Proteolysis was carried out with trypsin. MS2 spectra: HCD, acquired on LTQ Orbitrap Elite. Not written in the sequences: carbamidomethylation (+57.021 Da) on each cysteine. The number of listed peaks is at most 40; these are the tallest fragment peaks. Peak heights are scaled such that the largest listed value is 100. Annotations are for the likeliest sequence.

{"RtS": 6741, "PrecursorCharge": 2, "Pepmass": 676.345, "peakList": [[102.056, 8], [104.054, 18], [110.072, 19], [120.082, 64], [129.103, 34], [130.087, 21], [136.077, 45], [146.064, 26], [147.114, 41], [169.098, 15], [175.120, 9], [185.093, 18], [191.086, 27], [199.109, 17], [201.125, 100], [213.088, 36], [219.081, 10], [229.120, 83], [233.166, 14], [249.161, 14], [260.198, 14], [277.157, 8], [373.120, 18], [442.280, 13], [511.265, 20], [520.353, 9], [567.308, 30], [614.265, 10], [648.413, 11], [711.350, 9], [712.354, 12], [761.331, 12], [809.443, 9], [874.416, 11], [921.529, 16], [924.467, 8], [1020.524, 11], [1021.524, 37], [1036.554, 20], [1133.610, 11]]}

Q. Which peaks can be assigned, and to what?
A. 104.054: imm. M, 120.082: imm. F, 129.103: y1-H2O, 130.087: y1-NH3, 147.114: y1, 191.086: a2, 219.081: b2, 260.198: y2, 373.120: internal PDC, 520.353: y4, 567.308: y9++, 614.265: internal PDCIQ, 648.413: y5, 761.331: internal PDCIQF, 921.529: y7, 1036.554: y8, 1133.610: y9

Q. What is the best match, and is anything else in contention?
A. MSPDCIQFLIK [0.99]

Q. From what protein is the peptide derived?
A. Protein kinase domain-containing protein (RIM111, A0A1D8PH46), residues 564 to 574; it is shared, with other genes numbering 1.

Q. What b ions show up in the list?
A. b2.